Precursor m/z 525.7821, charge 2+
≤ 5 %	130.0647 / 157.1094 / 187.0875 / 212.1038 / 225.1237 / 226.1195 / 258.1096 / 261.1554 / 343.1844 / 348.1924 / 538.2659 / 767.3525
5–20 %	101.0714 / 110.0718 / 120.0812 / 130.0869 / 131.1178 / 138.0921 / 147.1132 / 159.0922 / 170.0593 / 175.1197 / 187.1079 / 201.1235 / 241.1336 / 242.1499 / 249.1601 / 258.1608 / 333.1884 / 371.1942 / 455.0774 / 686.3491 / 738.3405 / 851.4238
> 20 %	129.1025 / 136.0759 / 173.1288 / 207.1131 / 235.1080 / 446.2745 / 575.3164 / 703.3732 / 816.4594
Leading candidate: AYLQELGTR (99%)
Modifications: none | Elemental formula: C46H75N13O15 | Calculated mass: 1049.5506 Da | Precursor mass error: -0.9 ppm | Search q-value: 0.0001 | Protein's organism: Bacillus subtilis | Order not fixed by the main ion series: A1-Y2, G7-T8
Peak assignments: 136.0759 (imm. Y) | 207.1131 (a2) | 816.4594 (y7) | 703.3732 (y6) | 235.1080 (b2) | 575.3164 (y5) | 446.2745 (y4) | 333.1884 (y3) | 175.1197 (y1) | 242.1499 (int. LQ) | 101.0714 (imm. Q) | 686.3491 (y6-17) | 371.1942 (int. LQE) | 343.1844 (y6-18^2) | 348.1924 (b3) | 258.1096 (int. QE) | 157.1094 (y1-18)

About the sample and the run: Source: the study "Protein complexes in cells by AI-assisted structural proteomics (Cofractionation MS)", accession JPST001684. Source organism: Bacillus subtilis subsp. subtilis str. 168. Conditions of this sample: strain: 168. The enzyme used for digestion was trypsin. Data were collected on Q Exactive.